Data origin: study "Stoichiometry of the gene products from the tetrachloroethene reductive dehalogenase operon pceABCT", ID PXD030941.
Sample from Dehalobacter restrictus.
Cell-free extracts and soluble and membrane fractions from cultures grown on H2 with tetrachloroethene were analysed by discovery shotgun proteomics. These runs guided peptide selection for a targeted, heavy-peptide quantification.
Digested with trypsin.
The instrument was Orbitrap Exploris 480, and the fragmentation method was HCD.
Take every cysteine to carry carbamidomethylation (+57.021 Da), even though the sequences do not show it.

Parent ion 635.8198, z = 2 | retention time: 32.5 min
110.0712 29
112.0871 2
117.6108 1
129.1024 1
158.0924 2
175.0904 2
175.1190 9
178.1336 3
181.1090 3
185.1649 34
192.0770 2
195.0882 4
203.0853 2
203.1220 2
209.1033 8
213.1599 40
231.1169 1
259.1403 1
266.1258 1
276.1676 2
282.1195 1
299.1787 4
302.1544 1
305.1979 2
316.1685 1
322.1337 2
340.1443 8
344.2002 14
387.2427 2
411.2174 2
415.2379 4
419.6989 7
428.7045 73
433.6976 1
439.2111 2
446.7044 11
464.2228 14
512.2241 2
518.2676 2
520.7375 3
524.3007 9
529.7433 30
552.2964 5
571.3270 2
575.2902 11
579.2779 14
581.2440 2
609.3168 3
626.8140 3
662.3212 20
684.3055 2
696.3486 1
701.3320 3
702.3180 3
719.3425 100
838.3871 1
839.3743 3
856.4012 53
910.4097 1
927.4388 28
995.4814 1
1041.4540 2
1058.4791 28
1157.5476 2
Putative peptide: IVMAHGSGGNATR, probability 99%
PTMs: none
Chemical formula: C51H87N19O17S
Error: +0.2 ppm
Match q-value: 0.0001
Protein match: Hydrogenase expression/formation protein HypE (hypE, A0A857DH70)
Location: 3-15
Protein's organism: Dehalobacter restrictus
Residues the ladder does not order: G9-A11
Ions assigned: 110.0712 is H immonium; 112.0871 is R-NH3 immonium; 158.0924 is y1-NH3; 175.0904 is int. MA-CO; 175.1190 is y1; 181.1090 is int. AH-CO; 185.1649 is a2; 195.0882 is int. HG; 203.0853 is int. MA; 203.1220 is int. VM-CO; 209.1033 is int. AH; 213.1599 is b2; 231.1169 is int. VM; 259.1403 is y2-NH3; 266.1258 is int. AHG; 276.1676 is y2; 282.1195 is int. HGS; 302.1544 is int. VMA; 340.1443 is int. MAH; 344.2002 is b3; 387.2427 is a4; 415.2379 is b4; 419.6989 is y9-H2O 2+; 428.7045 is y9 2+; 439.2111 is int. VMAH; 464.2228 is y10 2+; 518.2676 is y5; 520.7375 is y11-H2O 2+; 524.3007 is a5; 529.7433 is y11 2+; 552.2964 is b5; 575.2902 is y6; 579.2779 is y12 2+; 609.3168 is b6; 626.8140 is p-H2O 2+; 662.3212 is y7; 696.3486 is b7; 701.3320 is y8-H2O; 702.3180 is y8-NH3; 719.3425 is y8; 838.3871 is y9-H2O; 839.3743 is y9-NH3; 856.4012 is y9; 910.4097 is y10-NH3; 927.4388 is y10; 995.4814 is b11; 1041.4540 is y11-NH3; 1058.4791 is y11; 1157.5476 is y12